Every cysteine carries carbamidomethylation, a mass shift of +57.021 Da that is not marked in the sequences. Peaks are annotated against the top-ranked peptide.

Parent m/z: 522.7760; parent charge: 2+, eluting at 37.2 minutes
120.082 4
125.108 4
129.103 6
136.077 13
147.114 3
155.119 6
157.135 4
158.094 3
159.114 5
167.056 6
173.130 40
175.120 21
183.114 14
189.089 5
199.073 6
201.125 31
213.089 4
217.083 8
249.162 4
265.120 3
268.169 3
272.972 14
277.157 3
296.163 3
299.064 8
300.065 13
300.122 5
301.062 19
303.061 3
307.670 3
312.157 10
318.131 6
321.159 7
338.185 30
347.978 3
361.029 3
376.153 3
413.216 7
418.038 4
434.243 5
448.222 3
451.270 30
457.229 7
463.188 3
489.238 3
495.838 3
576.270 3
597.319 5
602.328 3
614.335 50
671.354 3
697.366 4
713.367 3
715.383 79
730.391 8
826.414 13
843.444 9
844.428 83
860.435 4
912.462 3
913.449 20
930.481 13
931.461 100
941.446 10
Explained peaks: y1 +R = 175.12 | y2 +Y = 338.19 | y3 +L = 451.27 | y4 +Y = 614.34 | y4(2+) = 307.67 | y5 +T = 715.38 | y6 +Q(+0.98) = 844.43 | y7 +S = 931.46 | b2 +LS = 201.13 | y1-NH3 = 158.09 | y2-NH3 = 321.16 | y3-NH3 = 434.24 | y5-H2O = 697.37 | y6-H2O = 826.41 | y7-H2O = 913.45 | y7-H2O(2+) = 457.23 | b2-H2O = 183.11 | b3-H2O = 312.16 | b5-H2O = 576.27 | a2 = 173.13 | internal SQ(+0.98)-CO = 189.09 | internal SQ(+0.98)-H2O = 199.07 | internal SQ(+0.98) = 217.08 | internal YL-CO = 249.16 | internal TY = 265.12 | internal YL = 277.16 | internal SQ(+0.98)T-H2O = 300.12 | internal SQ(+0.98)T = 318.13 | imm Y = 136.08
Proposed peptide: LSQ(+0.98)TYLYR, 0.99
Modified residues: deamidation on Q3; Theoretical neutral mass: 1043.5288 Da; Error: +8.3 ppm; Cleavages seen: 7 of 7; Protein match: Protocadherin alpha-C1 (PCDHAC1, Q9H158); Protein positions: 750-757; Protein's organism: Homo sapiens; Observed mass: 1043.537 Da

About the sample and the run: Origin (species): Homo sapiens. Protein cleavage by trypsin. Fragmentation technique: HCD.